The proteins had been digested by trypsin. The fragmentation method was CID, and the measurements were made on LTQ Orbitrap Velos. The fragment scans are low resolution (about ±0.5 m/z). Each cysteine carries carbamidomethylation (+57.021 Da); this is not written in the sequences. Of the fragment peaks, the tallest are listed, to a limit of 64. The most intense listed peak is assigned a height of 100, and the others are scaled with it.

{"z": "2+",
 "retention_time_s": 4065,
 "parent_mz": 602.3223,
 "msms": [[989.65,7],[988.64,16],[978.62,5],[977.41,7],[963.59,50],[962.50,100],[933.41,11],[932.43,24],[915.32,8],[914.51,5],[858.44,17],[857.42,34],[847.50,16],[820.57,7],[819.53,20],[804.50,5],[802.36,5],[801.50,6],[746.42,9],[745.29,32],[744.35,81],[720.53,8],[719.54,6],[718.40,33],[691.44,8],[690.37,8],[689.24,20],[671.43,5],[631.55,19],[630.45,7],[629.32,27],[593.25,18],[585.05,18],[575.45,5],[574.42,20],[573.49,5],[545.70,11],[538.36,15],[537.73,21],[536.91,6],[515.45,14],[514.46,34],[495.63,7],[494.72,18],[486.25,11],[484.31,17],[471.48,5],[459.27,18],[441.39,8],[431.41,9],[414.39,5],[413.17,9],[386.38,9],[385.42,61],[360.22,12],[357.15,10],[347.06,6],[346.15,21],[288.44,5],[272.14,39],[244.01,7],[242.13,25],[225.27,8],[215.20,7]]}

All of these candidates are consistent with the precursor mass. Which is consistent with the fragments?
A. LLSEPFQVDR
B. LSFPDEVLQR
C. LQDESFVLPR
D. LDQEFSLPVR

LQDESFVLPR, option C. b and y ions that find a matching peak: 3 for A, 3 for B, 15 for C and 7 for D.

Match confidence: 0.99
Interpreted peaks: 242.13 (b2) | 272.14 (y2) | 357.15 (b3) | 385.42 (y3) | 386.38 (y3 M+1) | 484.31 (y4) | 486.25 (b4) | 545.70 (y9++) | 593.25 (parent-H2O++) | 718.40 (y6) | 719.54 (y6 M+1) | 801.50 (b7-H2O) | 847.50 (y7) | 914.51 (b8-H2O) | 932.43 (b8) | 933.41 (b8 M+1) | 962.50 (y8) | 963.59 (y8 M+1)